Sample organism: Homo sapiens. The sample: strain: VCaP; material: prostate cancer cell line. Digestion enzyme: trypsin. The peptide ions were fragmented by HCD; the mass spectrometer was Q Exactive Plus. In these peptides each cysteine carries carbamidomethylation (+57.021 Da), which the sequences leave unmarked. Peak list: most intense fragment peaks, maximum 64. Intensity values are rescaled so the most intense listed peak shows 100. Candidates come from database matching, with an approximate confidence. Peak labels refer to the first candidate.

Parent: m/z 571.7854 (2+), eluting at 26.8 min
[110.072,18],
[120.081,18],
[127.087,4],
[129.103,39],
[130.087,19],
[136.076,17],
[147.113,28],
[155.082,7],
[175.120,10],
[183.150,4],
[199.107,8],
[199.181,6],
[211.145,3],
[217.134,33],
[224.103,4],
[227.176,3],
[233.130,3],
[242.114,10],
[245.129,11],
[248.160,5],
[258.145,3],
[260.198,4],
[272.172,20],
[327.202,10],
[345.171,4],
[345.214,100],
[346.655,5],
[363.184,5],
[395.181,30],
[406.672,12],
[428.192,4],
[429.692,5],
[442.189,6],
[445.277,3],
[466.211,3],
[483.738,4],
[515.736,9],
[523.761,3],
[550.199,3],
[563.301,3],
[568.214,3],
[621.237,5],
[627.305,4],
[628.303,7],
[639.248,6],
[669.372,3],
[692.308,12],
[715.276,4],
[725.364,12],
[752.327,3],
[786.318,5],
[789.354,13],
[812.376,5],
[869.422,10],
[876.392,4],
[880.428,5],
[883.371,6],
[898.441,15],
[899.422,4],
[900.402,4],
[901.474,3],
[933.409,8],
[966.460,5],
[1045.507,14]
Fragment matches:
- 110.072: immonium H
- 120.081: immonium F
- 129.103: y_1-H2O
- 130.087: y_1-NH3
- 147.113: y_1
- 217.134: a_2
- 245.129: b_2
- 260.198: y_2
- 406.672: b_7++
- 442.189: b_8++
- 445.277: y_4
- 669.372: y_6
- 880.428: y_8-H2O
- 883.371: b_8
- 898.441: y_8
- 1045.507: y_9
Call: PFS[Formyl]NSHNALK
Confidence: likely
Alternative assignments: PFSNS[Formyl]HNALK (unlikely)
Too few site-determining ions to place the modification firmly.
Protein match: Creatine kinase B-type (CKB, P12277) | Taxon: Homo sapiens